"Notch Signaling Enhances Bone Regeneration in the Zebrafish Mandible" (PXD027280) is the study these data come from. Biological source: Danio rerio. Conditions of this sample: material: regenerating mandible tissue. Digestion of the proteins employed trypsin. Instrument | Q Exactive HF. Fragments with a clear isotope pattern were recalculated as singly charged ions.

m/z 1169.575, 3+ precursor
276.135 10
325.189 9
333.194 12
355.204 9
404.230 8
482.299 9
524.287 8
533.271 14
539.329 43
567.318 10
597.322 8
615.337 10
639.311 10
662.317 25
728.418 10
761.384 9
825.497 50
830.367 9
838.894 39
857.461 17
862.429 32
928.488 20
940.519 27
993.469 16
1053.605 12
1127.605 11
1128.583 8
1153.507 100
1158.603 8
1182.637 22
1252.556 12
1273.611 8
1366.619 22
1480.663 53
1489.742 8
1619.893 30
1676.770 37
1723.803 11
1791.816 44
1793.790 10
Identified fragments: 333.194 y2+, 355.204 b4-H2O+, 404.230 y3+, 524.287 int. PVNNV, 533.271 y4+, 597.322 b6-H2O+, 615.337 b6+, 662.317 y5+, 728.418 b7+, 761.384 y6+, 830.367 y14-NH3++, 838.894 y14++, 857.461 b8+, 862.429 y7+, 928.488 b9+, 993.469 y8+, 1127.605 b11+, 1153.507 y9+, 1252.556 y10+, 1366.619 y11+, 1480.663 y12+, 1489.742 b15+, 1676.770 y14+, 1791.816 y15+
Candidates, best first: {"GTTLELLEAQAASGFIIDPVNNVC[Carbamidomethyl]MTVEEAWK": 0.99}
Theoretical neutral mass: 3505.7109 Da; Explained intensity: 66%; Cleavages seen: 19 of 31; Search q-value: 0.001; From protein: Desmoplakin-A (dspa, A0A8M2BID5); Protein positions: 1483-1514; Protein's organism: Danio rerio; Precursor neutral mass: 3505.703 Da